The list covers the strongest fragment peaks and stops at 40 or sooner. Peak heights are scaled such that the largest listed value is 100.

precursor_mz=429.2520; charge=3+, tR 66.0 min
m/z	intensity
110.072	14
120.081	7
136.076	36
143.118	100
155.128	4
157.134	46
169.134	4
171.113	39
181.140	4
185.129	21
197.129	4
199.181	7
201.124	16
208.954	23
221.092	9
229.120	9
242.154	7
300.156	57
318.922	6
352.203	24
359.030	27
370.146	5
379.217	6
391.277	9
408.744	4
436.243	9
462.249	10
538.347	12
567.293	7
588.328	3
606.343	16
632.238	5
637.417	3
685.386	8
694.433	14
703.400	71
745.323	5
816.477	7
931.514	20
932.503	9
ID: AVAIDLPGLGHSK[+8.0142]
Certainty: 99%
Elemental formula: C51[13C]6H96N14[15N]2O17
Theoretical neutral mass: 1284.7281 Da
From protein: Putative protein-lysine deacylase ABHD14B (ABHD14B, Q96IU4)
Position in protein: 64-76
Protein's organism: Homo sapiens
Fragment matches:
143.118,a(2)
703.400,y(7)
300.156,AID internal
157.134,AI-CO internal
171.113,b(2)
352.203,y(7)++
185.129,AI internal
931.514,y(9)
201.124,ID-CO internal
606.343,y(6)
110.072,H immonium
462.249,PGLGH internal
436.243,y(4)
229.120,ID internal
685.386,y(7)-H2O
816.477,y(8)
242.154,b(3)
379.217,y(3)
408.744,y(8)++
155.128,y(1)
588.328,y(6)-H2O

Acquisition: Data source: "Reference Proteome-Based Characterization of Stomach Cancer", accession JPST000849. Sample from Homo sapiens. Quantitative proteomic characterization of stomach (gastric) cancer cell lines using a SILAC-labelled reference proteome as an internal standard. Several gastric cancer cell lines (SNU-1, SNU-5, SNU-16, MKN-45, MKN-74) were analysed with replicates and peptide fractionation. Recorded for this sample: strain: SNU-16; material: cells; health: stomach cancer; fraction: fraction 6. Enzyme: trypsin. Instrument: Q Exactive (fragmentation by HCD).